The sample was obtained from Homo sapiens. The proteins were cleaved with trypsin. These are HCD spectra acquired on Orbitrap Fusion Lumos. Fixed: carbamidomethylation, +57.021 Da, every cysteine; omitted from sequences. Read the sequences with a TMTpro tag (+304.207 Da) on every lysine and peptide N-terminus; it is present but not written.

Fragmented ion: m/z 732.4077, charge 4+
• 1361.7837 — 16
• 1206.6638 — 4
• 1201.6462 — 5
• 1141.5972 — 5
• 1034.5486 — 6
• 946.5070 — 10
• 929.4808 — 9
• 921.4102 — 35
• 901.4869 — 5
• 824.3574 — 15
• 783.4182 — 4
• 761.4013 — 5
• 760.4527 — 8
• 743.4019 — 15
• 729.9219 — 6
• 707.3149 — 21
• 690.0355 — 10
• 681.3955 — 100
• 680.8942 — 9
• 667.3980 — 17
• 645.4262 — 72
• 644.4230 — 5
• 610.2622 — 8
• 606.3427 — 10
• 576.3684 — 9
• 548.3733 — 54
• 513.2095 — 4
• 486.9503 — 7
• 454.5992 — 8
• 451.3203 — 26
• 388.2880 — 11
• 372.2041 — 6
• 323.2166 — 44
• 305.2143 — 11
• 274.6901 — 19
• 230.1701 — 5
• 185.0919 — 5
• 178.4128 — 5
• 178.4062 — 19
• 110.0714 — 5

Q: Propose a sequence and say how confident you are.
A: ETAHWKPPPWNDVDPPK
ID confidence: high, 99%

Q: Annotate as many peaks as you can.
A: H immonium (110.0714) | y2^2 (274.6901) | whole tag (305.2143) | y3^2 (323.2166) | b4^2 (372.2041) | y1 (451.3203) | b6^3 (454.5992) | b7^3 (486.9503) | internal-PWND (513.2095) | y2 (548.3733) | b3 (606.3427) | internal-PPWND (610.2622) | y3 (645.4262) | b6^2 (681.3955) | b12^3 (690.0355) | internal-PPPWND (707.3149) | b7^2 (729.9219) | b4 (743.4019) | y4 (760.4527) | b14^3 (761.4013) | y11^2 (783.4182) | a5 (901.4869) | b5 (929.4808) | b12^2 (1034.5486) | b14^2 (1141.5972) | b6 (1361.7837)

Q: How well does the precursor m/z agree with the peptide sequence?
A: Theoretical m/z 732.4063; mass error +2.0 ppm.

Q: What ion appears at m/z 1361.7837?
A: m/z 1361.7837 is assigned as b6, that is, the first 6 residues (ETAHWK), charge 1+.

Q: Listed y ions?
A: y1, y2, y3, y4 and y11.

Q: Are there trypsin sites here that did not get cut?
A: The peptide contains none.